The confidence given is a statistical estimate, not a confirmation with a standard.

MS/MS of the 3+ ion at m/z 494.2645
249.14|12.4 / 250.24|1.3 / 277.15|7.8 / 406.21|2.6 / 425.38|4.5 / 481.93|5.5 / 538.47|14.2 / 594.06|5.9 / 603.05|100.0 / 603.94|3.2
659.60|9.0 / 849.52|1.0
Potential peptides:
1) YLEIIPGRDYNK (0.90)
Modifications: none; Calculated mass: 1479.7722 Da; Intensity explained: 96%; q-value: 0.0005
Annotated peaks: 849.52 -> y7, 425.38 -> y7++, 481.93 -> y8++, 538.47 -> y9++, 603.05 -> y10++, 659.60 -> y11++, 277.15 -> b2, 594.06 -> y10-H2O++, 249.14 -> a2

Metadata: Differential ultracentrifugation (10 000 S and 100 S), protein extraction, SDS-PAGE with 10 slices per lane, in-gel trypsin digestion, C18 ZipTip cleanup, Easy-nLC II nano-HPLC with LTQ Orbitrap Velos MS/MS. Sample conditions: run type: fraction series; organism: Methanosaeta and Candidatus Velamenicoccus archaeovorus (enrichment culture); material: cells; medium: methanogenic medium with limonene as carbon source; extract: 10 000 S pellet (10kS cells); fraction: gel slice 10. Peptides were produced with trypsin as the protease. The measurements used LTQ Orbitrap Velos as the mass spectrometer and CID for fragmentation. MS2 resolution: low (0.5 m/z tolerance).